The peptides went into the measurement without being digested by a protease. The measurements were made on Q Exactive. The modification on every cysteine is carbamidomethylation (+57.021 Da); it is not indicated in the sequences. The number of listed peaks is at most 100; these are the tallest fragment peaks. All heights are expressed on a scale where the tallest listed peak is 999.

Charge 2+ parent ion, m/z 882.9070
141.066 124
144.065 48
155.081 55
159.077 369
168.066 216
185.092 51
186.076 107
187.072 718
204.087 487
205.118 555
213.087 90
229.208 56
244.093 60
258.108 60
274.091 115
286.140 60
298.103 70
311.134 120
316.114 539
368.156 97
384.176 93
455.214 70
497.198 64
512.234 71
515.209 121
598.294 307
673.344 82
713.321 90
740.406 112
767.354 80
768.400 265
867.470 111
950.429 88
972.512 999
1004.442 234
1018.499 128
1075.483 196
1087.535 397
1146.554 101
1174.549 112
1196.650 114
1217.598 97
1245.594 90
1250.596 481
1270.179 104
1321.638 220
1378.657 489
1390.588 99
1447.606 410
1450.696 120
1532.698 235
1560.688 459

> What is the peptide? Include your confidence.
GEEAGAYDGPRTADGIVS (secure, 99%)

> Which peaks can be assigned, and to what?
155.08	int. GP
159.08	a2
187.07	b2
205.12	y2
244.09	int. ADG
258.11	int. EAG
286.14	int. DGI
298.10	b3-H2O
316.11	b3
497.20	b6-H2O
515.21	b6
598.29	int. PRTADG
972.51	y10
1087.54	y11
1250.60	y12
1321.64	y13
1378.66	y14
1390.59	b14
1447.61	b15
1532.70	a16
1560.69	b16

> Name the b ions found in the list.
b2, b3, b6, b14, b15 and b16.